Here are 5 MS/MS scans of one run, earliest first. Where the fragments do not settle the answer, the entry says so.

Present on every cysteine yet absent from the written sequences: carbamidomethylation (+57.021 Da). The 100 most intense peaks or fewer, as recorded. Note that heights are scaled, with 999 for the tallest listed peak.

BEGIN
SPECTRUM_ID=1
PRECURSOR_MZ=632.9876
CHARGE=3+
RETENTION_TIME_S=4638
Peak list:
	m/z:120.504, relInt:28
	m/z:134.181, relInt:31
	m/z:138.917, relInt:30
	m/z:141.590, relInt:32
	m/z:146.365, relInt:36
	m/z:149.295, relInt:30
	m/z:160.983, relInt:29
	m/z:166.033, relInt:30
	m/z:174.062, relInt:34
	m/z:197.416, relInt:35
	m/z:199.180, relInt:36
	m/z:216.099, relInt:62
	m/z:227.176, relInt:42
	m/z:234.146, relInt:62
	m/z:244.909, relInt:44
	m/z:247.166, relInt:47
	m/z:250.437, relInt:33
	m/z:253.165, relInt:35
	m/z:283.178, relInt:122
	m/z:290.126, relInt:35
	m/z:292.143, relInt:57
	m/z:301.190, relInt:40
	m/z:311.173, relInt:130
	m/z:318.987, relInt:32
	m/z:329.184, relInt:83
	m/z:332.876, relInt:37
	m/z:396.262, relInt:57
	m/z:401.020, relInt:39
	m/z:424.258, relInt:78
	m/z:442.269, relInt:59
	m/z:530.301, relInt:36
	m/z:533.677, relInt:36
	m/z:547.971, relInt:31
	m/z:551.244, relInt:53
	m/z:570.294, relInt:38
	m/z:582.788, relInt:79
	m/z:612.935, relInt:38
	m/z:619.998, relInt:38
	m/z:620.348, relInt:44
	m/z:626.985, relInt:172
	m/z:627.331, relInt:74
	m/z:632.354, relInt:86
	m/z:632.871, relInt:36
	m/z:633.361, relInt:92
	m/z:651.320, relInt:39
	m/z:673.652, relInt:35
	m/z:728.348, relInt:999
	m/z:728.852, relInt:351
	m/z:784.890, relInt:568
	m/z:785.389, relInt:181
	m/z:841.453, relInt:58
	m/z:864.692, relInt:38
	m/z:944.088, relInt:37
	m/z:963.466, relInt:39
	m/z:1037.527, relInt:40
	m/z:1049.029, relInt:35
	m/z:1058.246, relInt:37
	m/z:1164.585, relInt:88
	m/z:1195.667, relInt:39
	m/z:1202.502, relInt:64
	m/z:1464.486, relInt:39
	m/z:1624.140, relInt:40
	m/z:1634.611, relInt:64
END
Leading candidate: GGTILPGHPTCGSSKISK[Succinyl]
Posterior probability: 25%
Other contenders: GGTILPGHPTCGSSK[Succinyl]ISK [15%]
Positional isomers that this scan does not fully resolve.
Peak identities, taking the likeliest candidate: y10 (1164.585) | y10²⁺ (582.788) | y11²⁺ (651.320) | y13²⁺ (728.348) | y14²⁺ (784.890) | y15²⁺ (841.453) | b3 (216.099) | b4 (329.184) | b5 (442.269) | b4-H2O (311.173) | b5-H2O (424.258) | a4 (301.190) | prec-H2O³⁺ (626.985) | int IL-CO (199.180) | int IL (227.176) | int PGH (292.143) | y13²⁺ iso1 (728.852) | y14²⁺ iso1 (785.389)

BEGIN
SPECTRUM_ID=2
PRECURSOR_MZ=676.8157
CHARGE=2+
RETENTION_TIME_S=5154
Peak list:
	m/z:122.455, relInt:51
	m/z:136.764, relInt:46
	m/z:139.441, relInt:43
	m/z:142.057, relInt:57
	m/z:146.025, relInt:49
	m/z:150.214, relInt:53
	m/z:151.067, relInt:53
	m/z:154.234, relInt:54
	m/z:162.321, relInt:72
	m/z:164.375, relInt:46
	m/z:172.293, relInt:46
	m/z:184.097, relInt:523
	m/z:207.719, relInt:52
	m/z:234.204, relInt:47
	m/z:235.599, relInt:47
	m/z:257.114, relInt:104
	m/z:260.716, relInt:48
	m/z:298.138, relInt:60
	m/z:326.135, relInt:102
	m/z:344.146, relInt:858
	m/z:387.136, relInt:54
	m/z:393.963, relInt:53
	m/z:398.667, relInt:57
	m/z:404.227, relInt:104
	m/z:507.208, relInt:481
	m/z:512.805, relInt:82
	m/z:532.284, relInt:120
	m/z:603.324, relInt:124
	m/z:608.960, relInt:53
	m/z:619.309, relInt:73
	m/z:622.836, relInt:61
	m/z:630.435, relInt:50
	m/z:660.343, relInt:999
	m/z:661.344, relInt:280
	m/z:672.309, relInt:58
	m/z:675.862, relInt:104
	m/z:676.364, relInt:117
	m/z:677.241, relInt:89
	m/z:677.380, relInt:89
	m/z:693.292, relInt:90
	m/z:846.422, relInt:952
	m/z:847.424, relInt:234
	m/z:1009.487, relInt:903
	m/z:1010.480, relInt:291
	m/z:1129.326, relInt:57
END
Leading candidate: DK[Succinyl]YWGAQTQR
Posterior probability: 90%
Elemental formula: C59H85N17O20 | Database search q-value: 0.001
Peak identities: y3 (404.227) | y4 (532.284) | y5 (603.324) | y6 (660.343) | y7 (846.422) | y8 (1009.487) | y9²⁺ (619.309) | b2 (344.146) | b3 (507.208) | b4 (693.292) | b2-H2O (326.135) | y6 iso1 (661.344) | y7 iso1 (847.424)

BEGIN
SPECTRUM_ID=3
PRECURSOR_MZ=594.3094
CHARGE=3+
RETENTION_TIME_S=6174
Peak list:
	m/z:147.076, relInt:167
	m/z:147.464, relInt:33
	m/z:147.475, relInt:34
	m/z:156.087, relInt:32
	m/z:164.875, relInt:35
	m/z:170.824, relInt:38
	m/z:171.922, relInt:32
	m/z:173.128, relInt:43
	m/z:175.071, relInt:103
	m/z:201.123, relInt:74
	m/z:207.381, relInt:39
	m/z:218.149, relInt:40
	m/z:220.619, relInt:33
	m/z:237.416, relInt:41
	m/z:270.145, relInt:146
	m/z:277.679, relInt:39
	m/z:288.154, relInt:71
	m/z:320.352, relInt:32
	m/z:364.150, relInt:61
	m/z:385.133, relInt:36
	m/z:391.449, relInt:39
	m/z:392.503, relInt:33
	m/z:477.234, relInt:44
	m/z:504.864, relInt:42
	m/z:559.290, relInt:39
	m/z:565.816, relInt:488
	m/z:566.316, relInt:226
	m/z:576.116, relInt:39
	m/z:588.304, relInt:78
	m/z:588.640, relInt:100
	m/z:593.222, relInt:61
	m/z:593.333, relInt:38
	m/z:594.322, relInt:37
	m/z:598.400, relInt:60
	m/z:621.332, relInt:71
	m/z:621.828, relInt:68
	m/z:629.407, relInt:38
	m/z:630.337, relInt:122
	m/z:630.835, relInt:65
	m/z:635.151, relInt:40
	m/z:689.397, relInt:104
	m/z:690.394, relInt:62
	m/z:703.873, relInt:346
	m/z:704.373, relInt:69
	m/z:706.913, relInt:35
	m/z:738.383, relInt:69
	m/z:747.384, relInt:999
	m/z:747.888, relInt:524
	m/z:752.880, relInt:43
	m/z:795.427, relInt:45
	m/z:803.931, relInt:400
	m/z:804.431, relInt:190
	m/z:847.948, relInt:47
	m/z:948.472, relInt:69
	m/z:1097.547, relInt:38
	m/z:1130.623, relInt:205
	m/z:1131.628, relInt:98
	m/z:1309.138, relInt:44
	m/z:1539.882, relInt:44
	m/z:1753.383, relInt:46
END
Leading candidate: SSLSFEPSEKPIFNAK
Posterior probability: 90%
Elemental formula: C81H125N19O26 | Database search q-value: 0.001
Peak identities: y2 (218.149) | y6 (689.397) | y10 (1130.623) | y10²⁺ (565.816) | y11²⁺ (630.337) | y12²⁺ (703.873) | y13²⁺ (747.384) | y14²⁺ (803.931) | b2 (175.071) | b3 (288.154) | y2-NH3 (201.123) | y11-H2O²⁺ (621.332) | y13-H2O²⁺ (738.383) | y14-NH3²⁺ (795.427) | b3-H2O (270.145) | a2 (147.076) | prec-H2O³⁺ (588.304) | prec-NH3³⁺ (588.640) | int SFE (364.150) | int LSFE (477.234) | y10²⁺ iso1 (566.316) | y11-H2O²⁺ iso1 (621.828) | y11²⁺ iso1 (630.835) | y12²⁺ iso1 (704.373) | y13²⁺ iso1 (747.888) | y14²⁺ iso1 (804.431) | y10 iso1 (1131.628)

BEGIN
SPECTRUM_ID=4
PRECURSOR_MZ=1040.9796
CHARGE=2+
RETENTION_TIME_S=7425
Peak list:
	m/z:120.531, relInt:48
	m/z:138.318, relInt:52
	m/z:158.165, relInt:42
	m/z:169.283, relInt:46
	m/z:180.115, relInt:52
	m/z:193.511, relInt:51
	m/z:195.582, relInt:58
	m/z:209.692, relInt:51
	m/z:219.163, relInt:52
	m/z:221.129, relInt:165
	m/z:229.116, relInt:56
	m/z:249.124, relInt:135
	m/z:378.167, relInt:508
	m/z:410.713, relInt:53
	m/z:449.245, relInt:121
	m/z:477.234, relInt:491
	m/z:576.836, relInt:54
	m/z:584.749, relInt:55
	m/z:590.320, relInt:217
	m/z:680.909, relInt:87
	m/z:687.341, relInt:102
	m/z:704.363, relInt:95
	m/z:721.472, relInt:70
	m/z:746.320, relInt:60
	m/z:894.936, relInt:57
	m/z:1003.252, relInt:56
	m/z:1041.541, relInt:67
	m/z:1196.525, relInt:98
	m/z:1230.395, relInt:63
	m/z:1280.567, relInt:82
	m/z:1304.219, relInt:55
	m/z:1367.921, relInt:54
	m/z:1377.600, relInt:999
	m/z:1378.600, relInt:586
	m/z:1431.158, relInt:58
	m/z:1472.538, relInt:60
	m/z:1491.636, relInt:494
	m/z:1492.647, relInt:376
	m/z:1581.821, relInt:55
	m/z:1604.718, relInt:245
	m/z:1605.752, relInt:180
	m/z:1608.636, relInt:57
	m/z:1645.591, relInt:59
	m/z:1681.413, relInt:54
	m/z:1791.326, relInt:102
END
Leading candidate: TFEVINPSTEEEICHIY
Posterior probability: 90%
Elemental formula: C92H137N21O32S | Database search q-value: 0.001
Peak identities: y11 (1377.600) | y12 (1491.636) | y12²⁺ (746.320) | y13 (1604.718) | b2 (249.124) | b3 (378.167) | b4 (477.234) | b5 (590.320) | b6 (704.363) | b6-NH3 (687.341) | a2 (221.129) | y11 iso1 (1378.600) | y12 iso1 (1492.647)

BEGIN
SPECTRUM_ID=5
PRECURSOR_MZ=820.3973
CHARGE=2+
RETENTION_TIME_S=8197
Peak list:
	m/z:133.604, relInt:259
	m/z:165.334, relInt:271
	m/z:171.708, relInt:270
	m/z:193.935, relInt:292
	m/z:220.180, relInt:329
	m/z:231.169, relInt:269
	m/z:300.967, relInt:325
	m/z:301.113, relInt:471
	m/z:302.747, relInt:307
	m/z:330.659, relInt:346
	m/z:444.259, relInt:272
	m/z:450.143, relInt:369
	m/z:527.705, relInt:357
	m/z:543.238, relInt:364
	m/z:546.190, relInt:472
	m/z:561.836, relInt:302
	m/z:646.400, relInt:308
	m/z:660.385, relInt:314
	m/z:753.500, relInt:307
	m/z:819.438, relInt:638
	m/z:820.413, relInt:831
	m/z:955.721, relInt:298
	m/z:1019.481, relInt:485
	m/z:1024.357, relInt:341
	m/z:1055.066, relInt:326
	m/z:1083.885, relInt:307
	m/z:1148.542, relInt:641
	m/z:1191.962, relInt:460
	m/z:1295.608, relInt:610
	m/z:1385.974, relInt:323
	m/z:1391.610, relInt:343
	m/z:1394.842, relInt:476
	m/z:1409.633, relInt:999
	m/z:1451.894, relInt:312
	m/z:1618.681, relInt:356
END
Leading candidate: DGQLETFK[Succinyl]EFGGIV
Posterior probability: 40%
Peak identities: y2 (231.169) | b3 (301.113) | b5 (543.238) | b12-H2O (1391.610)

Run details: Biological source: Saccharomyces cerevisiae. The study maps lysine succinylation of proteins in purified mitochondria of Saccharomyces cerevisiae. Mitoplasts from wild type and an LSC1 deletion strain (succinyl-CoA ligase subunit) were analysed in biological triplicates, with anti-succinyllysine enrichment and a protein background aliquot. Mitoplast proteins acetone-precipitated, reduced, alkylated, trypsin-digested, oxidised with H2O2, C18 SPE; 5% kept for protein background, 95% enriched with anti-succinyllysine antibody resin; LC-MS/MS on LTQ Orbitrap Elite. Recorded for this sample: material: mitochondria (mitoplasts); genotype: wild type; extract: anti-succinyllysine enrichment. Digestion enzyme: trypsin. MS2 spectra: HCD, acquired on LTQ Orbitrap Elite.